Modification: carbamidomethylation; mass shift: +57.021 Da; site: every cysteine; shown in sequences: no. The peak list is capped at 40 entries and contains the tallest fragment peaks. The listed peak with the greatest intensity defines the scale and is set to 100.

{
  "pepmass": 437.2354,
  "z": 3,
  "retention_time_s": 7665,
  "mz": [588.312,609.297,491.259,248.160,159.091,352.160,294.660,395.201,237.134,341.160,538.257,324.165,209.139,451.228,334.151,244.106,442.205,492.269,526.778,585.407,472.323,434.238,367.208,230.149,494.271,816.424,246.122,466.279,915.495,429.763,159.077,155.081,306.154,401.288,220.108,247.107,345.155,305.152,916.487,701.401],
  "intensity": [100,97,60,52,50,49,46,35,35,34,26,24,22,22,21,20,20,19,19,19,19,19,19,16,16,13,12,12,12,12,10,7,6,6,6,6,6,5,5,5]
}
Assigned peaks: y2+ +TK 248.160, y3+ +W 434.238, y4+ +G 491.259, y5+ +P 588.312, y5++ 294.660, y6+ +L 701.401, y7+ +D 816.424, y8+ +V 915.495, y9++ +H 526.778, b2+ +AS 159.077, b4+ +VH 395.201, b5+ +V 494.271, b6+ +D 609.297, b6++ 305.152, a3+ 230.149, a4+ 367.208, a5+ 466.279, internal-PG 155.081, internal-VH-CO 209.139, internal-VH 237.134, internal-GW 244.106, internal-SVH-H2O 306.154, internal-SVH 324.165, internal-PGW 341.160, internal-GWT 345.155, internal-HVD 352.160, internal-PGWT 442.205, internal-VHVD 451.228, W immonium 159.091
Best hit: ASVHVDLPGWTK
How sure: confident, 99%
Other possibilities: nothing close
Modifications: none
Chemical formula: C60H92N16O17
Calculated monoisotopic mass: 1308.6826 Da
Explained intensity: 85%
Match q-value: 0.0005
Measured neutral mass: 1308.684 Da
Order not shown by the fragments: A1-S2, T11-K12

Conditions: Sample details: organism: Trichodesmium; material: colonies of mixed morphology; setting: open ocean surface, subtropical Atlantic; extract: SDS protein extract, tryptic digest. Protease for the digest: trypsin. Acquired on Q Exactive HF.